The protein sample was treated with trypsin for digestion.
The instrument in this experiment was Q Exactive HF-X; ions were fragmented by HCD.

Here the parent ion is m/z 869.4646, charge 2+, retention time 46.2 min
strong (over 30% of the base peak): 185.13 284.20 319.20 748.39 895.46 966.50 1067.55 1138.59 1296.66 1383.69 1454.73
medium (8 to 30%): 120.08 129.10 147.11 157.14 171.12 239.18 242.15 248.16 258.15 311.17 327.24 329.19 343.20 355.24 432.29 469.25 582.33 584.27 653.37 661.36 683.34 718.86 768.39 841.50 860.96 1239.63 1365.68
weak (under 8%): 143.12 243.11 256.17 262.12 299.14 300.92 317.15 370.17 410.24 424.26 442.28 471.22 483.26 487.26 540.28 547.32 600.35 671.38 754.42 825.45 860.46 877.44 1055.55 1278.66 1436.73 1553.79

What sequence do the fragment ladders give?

The neutral mass is 1736.915 Da for the 2+ precursor at m/z 869.4646.

y-ion ladder, read starting at the C-terminus, from H2O plus a proton (19.018):
y1 147.11: +128.09 = K
y2 248.16: +101.05 = T
y3 319.20: +71.04 = A
y4 432.29: +113.09 = L/I
y5 547.32: +115.03 = D
y6 661.36: +114.04 = N
y7 748.39: +87.03 = S
y8 895.46: +147.07 = F
y9 966.50: +71.04 = A
y10 1067.55: +101.05 = T
y11 1138.59: +71.04 = A
y12 1239.63: +101.04 = T
y13 1296.66: +57.03 = G
y14 1383.69: +87.03 = S
y15 1454.73: +71.04 = A
y16 1553.79: +99.06 = V
Remainder from the last y ion to MH+: 184.13 = possibly A + L/I

In the b series, reading runs from the N-terminus and begins at a proton (1.007):
b2 185.13: +184.12 = possibly A + L/I
b3 284.20: +99.07 = V
b4 355.24: +71.04 = A
b5 442.28: +87.04 = S
b7 600.35: +158.07 = possibly A + S, or G + T
b8 671.38: +71.03 = A

That gives [184.12 Da]VASGTATAFSNDLATK; these steps do not settle the rest. L stands for leucine or isoleucine, which have the same mass.

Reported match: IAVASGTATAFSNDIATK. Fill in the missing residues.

184.12 = IA (calculated 184.121)
The peptide's calculated mass is 1736.894 Da.

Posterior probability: 0.99
Fragment ions: imm. F 120.08, y1-H2O 129.10, internal AV-CO 143.12, y1 147.11, a2 157.14, internal AV 171.12, b2 185.13, internal AVA 242.15, y2 248.16, internal VAS 258.15, b3 284.20, internal ASGT 317.15, y3 319.20, a4 327.24, internal AVAS 329.19, b4 355.24, b5-H2O 424.26, y4 432.29, b5 442.28, y5 547.32, b7-H2O 582.33, b7 600.35, b8-H2O 653.37, y6 661.36, b8 671.38, y14-H2O++ 683.34, y15-H2O++ 718.86, y7 748.39, b9-H2O 754.42, y16-H2O++ 768.39, b10-H2O 825.45, p-H2O++ 860.46, p-H2O++ isotope 860.96, y8 895.46, y9 966.50, y10 1067.55, y11 1138.59, y12 1239.63, y13-H2O 1278.66, y13 1296.66, y14-H2O 1365.68, y14 1383.69, y15-H2O 1436.73, y15 1454.73, y16 1553.79